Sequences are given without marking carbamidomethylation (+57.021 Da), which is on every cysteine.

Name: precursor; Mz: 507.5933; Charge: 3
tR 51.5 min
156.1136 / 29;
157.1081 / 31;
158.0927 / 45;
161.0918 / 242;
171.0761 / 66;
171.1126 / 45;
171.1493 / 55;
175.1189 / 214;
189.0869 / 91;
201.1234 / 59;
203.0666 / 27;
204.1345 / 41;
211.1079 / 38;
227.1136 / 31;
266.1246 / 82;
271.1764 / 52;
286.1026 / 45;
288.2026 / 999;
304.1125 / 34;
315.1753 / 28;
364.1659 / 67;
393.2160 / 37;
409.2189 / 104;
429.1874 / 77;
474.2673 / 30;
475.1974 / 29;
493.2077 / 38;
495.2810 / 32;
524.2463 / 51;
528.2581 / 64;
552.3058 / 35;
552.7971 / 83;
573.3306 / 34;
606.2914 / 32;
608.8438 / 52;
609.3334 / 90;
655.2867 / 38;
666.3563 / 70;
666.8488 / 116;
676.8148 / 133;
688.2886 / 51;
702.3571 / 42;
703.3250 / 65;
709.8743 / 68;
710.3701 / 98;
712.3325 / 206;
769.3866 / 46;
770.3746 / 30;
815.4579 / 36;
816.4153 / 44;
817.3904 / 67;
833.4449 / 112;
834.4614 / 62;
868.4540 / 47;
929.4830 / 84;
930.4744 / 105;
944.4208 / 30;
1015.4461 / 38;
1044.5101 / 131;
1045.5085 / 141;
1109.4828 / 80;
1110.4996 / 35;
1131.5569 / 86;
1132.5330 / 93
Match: TSDLN[+0.9840]RPYVADIR (98%)
PTMs: deamidation on N5; Error: -3.3 ppm; Matched intensity: 48%; Bonds covered: 10 of 12; Taxon: Cupriavidus metallidurans; Stretches of unproven order: P7-Y8, A10-D11
What each peak is: y1-H2O 157.1081; y1-NH3 158.0927; a2 161.0918; b2-H2O 171.0761; internal VA 171.1126; y1 175.1189; b2 189.0869; internal SD 203.0666; y2-NH3 271.1764; b3-H2O 286.1026; y2 288.2026; b3 304.1125; y4 474.2673; y8²⁺ 495.2810; y9²⁺ 552.7971; y5 573.3306; y10²⁺ 609.3334; y11²⁺ 666.8488; y12²⁺ 710.3701; y7-NH3 816.4153; y7 833.4449

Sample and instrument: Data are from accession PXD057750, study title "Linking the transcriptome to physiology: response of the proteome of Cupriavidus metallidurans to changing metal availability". Species sampled: Cupriavidus metallidurans CH34. Ultrasonication, ultracentrifugation into soluble and membrane fractions, SP3 digestion with trypsin/Lys-C, C18 cleanup; 180 min nanoLC gradient, Orbitrap Exploris 480 with FAIMS, label-free. Sample conditions: medium: Tris-buffered mineral salt medium with sodium gluconate. Protein digestion was performed with trypsin. Spectra from Orbitrap Exploris 480, fragmentation method HCD.